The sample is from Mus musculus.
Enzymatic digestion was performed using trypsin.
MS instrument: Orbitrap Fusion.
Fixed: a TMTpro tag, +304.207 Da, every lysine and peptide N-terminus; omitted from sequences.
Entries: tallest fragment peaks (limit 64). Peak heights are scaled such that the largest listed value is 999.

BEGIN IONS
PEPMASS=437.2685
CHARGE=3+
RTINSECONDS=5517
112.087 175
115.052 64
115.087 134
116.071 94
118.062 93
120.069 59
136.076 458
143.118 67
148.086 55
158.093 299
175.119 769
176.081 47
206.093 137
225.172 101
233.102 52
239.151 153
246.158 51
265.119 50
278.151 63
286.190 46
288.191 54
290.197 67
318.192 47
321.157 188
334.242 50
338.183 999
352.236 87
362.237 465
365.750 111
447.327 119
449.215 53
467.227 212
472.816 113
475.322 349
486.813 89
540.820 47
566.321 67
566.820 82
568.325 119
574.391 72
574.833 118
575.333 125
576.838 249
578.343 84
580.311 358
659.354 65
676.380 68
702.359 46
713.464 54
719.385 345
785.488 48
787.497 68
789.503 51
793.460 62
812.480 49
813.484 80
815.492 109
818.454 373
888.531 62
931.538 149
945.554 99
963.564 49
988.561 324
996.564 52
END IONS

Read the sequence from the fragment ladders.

A precursor at m/z 437.2685 with charge 3+ means a neutral mass of 1308.784 Da.

Take water plus a proton (19.018) as the start and read the y series from the C-terminus:
y1 175.119: +156.101 = R
y2 338.183: +163.064 = Y
y3 467.227: +129.044 = E
y4 580.311: +113.084 = L/I
Gap from the last y ion to MH+: 729.48 = a gap that this step does not resolve

b ladder, read from the N-terminal end, beginning with a proton (1.007):
b1 362.237: +361.230 = G with the terminal +304.21
b2 475.322: +113.085 = L/I
b3 574.391: +99.069 = V

b 574.391 plus y 580.311 differs from the neutral mass plus two protons by 156.10 = R

For the matched peptide, GLVRLEYR, the calculated mass is 1308.784 Da. Note that the steps do not separate L from I.

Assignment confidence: 99%
What each peak is:
ion	m/z
y2	338.183
y1	175.119
b1	362.237
immonium Y	136.076
y6-NH3	818.454
y4	580.311
b2	475.322
y5-NH3	719.385
y1-NH3	158.093
y3	467.227
y2-NH3	321.157
immonium R-NH3	112.087
y7-NH3	931.538
a2	447.327
b4++	365.750
b6++	486.813
b3	574.391
b4-NH3	713.464
y3-H2O	449.215
a1	334.242